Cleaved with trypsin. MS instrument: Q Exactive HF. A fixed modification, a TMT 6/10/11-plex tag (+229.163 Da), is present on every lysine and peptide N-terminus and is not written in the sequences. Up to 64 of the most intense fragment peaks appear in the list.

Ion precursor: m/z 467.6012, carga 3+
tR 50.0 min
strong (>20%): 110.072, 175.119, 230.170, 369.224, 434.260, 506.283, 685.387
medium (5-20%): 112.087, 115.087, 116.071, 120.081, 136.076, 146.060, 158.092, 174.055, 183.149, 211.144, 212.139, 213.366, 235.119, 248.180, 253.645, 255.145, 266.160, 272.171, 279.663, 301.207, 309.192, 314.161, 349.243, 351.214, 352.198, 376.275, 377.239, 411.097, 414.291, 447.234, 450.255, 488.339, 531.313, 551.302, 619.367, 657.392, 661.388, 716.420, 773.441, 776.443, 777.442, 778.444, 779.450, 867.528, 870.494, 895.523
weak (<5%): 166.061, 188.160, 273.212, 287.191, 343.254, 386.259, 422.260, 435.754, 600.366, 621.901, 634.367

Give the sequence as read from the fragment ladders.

Precursor record: m/z 467.6012 | charge 3+ | neutral mass 1399.782 Da.

y series, C-terminal end first, starting from the mass of water plus a proton (19.018):
y1 175.119: +156.101 = R
y2 272.171: +97.052 = P
y3 369.224: +97.053 = P
y4 506.283: +137.059 = H
y5 619.367: +113.084 = L/I
y6 716.420: +97.053 = P
y7 773.441: +57.021 = G
y8 870.494: +97.053 = P
Remainder from the last y ion to MH+: 530.30 = a stretch of undetermined residues

Beginning at a proton (1.007), read the b ions from the N-terminus:
b1 377.239: +376.232 = F with the terminal +229.16
b2 434.260: +57.021 = G
b3 531.313: +97.053 = P
b5 685.387: +154.074 = a mass that would fit G + P
b7 895.523: +210.136 = a mass that would fit L/I + P

The match is FGPPGPLHPPR (calculated mass 1399.793 Da). The mass differences alone cannot distinguish L from I.

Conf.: 99%
Ions assigned:
* 434.26 = b2
* 110.07 = immonium H
* 369.22 = y3
* 175.12 = y1
* 685.39 = b5
* 230.17 = tag ion
* 506.28 = y4
* 352.20 = y3-NH3
* 867.53 = a7
* 377.24 = b1
* 183.15 = PL-CO internal
* 112.09 = immonium R-NH3
* 120.08 = immonium F
* 272.17 = y2
* 531.31 = b3
* 870.49 = y8
* 158.09 = y1-NH3
* 619.37 = y5
* 773.44 = y7
* 211.14 = PL internal
* 657.39 = a5
* 255.15 = y2-NH3
* 895.52 = b7
* 253.65 = y4++
* 716.42 = y6
* 235.12 = HP internal
* 351.21 = y3-H2O
* 349.24 = a1
* 435.75 = y8++